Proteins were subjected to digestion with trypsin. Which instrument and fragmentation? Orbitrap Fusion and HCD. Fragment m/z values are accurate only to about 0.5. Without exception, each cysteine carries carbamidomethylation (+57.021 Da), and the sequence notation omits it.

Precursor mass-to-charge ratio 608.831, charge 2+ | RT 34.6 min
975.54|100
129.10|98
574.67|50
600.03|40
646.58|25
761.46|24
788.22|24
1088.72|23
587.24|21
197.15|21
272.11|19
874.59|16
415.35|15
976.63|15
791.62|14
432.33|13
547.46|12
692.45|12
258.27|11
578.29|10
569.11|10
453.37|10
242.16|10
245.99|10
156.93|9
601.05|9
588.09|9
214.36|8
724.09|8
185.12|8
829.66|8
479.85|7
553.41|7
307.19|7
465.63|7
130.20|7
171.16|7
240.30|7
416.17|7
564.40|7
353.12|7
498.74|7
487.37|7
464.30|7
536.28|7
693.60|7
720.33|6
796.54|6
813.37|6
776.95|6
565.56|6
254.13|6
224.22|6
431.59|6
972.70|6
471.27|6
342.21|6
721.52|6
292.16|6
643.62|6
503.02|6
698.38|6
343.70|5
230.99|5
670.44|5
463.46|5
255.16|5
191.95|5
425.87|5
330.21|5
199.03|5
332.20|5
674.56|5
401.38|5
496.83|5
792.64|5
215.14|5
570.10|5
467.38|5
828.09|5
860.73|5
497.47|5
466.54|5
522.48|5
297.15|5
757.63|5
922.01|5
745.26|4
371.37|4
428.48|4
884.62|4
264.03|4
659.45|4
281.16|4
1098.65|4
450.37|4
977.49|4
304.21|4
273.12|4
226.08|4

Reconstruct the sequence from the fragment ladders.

The precursor has m/z 608.831 and charge 2+, which gives a neutral mass of 1215.647 Da.

y ions read from the C-terminal end; the starting point is water plus a proton (19.018):
y? 432.33: +413.31 = a stretch that the mass alone does not identify
y? 547.46: +115.13 = D
y? 646.58: +99.12 = V
y? 761.46: +114.88 = D
y? 874.59: +113.13 = L/I
y? 975.54: +100.95 = T
y? 1088.72: +113.18 = L/I
From the last y ion to the whole peptide (MH+): 127.93 = K/Q

b ions, from the N-terminus, starting at a proton (1.007):
b2 242.16: +241.15 = a gap (could be K/Q + L/I, in either order)
b? 670.44: +428.28 = a stretch that the mass alone does not identify

Sequence with mass gaps: (K/Q)LTLDVD[gap 413.31]. I and L are not distinguished.

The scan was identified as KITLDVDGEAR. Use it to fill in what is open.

413.31 Da is GEAR, whose residues add up to 413.202.
Total: 1215.646 Da calculated, 1215.647 Da from the precursor.

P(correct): 0.99
Fragment assignments:
214.36	a2
224.22	b2-H2O
242.16	b2
415.35	y4-NH3
428.48	a4
432.33	y4
547.46	y5
553.41	b5-H2O
600.03	parent-H2O 2+
646.58	y6
670.44	b6
761.46	y7
874.59	y8
975.54	y9
976.63	y9 M+1
1088.72	y10